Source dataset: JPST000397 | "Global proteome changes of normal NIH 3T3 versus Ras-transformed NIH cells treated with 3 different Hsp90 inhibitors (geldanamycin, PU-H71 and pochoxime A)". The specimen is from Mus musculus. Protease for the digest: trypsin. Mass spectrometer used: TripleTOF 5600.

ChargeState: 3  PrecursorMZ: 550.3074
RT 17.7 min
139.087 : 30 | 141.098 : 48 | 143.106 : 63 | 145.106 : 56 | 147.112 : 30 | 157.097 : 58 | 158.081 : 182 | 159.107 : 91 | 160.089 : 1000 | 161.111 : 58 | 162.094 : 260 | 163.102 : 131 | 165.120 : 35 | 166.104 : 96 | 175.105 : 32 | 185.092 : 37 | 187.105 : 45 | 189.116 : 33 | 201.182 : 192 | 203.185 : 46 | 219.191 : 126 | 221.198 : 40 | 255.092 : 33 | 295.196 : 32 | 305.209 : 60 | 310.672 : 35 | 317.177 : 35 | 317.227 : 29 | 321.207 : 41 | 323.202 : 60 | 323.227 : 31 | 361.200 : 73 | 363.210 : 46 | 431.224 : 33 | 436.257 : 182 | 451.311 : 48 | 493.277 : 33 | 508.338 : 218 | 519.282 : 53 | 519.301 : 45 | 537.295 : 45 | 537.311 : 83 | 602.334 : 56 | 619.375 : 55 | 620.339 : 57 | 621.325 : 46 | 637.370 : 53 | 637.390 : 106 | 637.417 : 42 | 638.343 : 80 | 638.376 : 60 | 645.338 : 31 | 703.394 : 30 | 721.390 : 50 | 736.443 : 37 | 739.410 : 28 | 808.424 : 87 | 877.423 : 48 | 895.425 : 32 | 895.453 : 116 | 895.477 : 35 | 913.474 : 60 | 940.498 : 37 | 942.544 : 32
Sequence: [+304.2054]-MTTTSSVEGK[+304.2054]
Match probability: 99%
Elemental formula: C55[13C]14H121N17[15N]2O24S
Calculated monoisotopic mass: 1647.8963 Da
Explained intensity: 25%
Bonds covered: 8 of 9
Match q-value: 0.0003
Source protein: Dihydrofolate reductase (Dhfr, P00375)
Residues: 38-47
Marked peaks:
305.209 intact tag
436.257 b(1)
451.311 y(1)
508.338 y(2)
519.282 b(2)-H2O
537.295 b(2)
619.375 y(3)-H2O
620.339 b(3)-H2O
637.390 y(3)
638.343 b(3)
721.390 b(4)-H2O
736.443 y(4)
739.410 b(4)
808.424 b(5)-H2O
895.453 b(6)-H2O
913.474 b(6)